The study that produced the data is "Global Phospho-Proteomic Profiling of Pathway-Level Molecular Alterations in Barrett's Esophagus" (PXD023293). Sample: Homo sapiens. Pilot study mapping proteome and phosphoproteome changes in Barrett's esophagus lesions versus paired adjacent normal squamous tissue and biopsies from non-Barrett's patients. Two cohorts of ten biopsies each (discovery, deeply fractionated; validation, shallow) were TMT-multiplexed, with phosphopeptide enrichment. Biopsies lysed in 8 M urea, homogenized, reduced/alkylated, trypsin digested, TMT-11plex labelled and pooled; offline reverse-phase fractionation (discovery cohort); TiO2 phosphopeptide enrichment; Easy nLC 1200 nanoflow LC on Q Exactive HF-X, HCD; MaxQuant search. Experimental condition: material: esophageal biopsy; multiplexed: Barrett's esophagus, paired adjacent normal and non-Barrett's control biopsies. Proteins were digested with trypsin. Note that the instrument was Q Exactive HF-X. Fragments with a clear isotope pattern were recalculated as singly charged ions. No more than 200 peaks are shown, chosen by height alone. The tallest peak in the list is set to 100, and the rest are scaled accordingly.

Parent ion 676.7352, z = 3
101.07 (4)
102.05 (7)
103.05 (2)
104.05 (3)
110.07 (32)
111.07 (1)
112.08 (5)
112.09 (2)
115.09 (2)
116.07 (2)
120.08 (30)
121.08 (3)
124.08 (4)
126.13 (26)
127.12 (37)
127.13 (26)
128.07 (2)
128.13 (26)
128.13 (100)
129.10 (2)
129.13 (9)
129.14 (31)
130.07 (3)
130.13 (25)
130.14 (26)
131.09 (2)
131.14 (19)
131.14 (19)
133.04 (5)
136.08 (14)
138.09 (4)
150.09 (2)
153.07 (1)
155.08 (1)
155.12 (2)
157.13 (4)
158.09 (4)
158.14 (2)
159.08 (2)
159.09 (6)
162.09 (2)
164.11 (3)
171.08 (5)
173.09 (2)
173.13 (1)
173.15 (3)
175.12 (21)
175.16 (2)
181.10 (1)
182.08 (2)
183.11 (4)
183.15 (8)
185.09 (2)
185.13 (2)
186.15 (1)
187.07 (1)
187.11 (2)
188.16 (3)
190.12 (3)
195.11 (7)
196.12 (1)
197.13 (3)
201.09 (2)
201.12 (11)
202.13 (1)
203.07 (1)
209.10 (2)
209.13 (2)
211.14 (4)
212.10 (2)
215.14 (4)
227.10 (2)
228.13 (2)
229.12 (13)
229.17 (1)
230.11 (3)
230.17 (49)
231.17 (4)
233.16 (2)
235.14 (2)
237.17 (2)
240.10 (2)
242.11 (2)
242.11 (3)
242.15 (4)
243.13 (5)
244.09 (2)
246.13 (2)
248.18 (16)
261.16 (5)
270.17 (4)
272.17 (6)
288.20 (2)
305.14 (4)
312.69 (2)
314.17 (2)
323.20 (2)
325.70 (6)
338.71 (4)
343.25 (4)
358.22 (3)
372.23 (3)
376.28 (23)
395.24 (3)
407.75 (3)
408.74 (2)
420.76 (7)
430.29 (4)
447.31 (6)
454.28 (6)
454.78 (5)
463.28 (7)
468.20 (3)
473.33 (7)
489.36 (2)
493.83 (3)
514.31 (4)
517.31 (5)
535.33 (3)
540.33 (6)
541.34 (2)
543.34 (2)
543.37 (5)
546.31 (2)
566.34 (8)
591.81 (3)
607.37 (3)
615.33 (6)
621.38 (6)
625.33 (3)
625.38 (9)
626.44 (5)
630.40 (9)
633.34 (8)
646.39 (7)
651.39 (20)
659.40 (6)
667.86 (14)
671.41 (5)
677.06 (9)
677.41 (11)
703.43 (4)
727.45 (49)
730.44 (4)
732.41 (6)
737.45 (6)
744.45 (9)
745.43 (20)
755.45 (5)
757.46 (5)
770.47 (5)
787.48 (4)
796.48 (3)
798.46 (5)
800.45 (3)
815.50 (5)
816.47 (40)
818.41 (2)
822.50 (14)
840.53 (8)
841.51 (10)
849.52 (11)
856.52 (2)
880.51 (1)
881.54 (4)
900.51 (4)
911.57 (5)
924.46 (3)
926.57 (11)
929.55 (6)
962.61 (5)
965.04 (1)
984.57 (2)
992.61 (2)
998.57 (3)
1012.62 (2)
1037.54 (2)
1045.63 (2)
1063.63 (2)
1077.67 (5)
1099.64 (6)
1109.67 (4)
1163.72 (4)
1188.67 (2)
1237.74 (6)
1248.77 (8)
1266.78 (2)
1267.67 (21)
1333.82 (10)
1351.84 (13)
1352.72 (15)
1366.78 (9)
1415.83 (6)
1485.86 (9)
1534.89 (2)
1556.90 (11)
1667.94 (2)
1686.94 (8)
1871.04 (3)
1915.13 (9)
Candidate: (tmt)-LSLSN(deam)AISTALPLTQLR
Confidence: 98%
Modifications: a TMT 6/10/11-plex tag on the N-terminus and deamidation on N5
Chemical formula: C87[13C]4H159N22[15N]O28
Bonds covered: 14 of 16
Organism: Homo sapiens
Stretches of unproven order: P12-L13, T14-Q15
Ions assigned:
y1 175.12
y2 288.20
y4 517.31
y6 727.45
y7 840.53
y8 911.57
y9 1012.62
y10 1099.64
b1 343.25
b2 430.29
b3 543.37
b4 630.40
b5 745.43
b6 816.47
b7 929.55
b10 1188.67
y1-17 158.09
y16-18 1667.94
b6-18 798.46
b8-18 998.57
Imm-Q 101.07
Imm-R-17 112.09
whole tag 230.17
reporter 126.13
reporter 127.12
reporter 127.13
reporter 128.13
reporter 128.13
reporter 129.13
reporter 129.14
reporter 130.13
reporter 130.14
reporter 131.14
reporter 131.14
whole tag isotope 231.17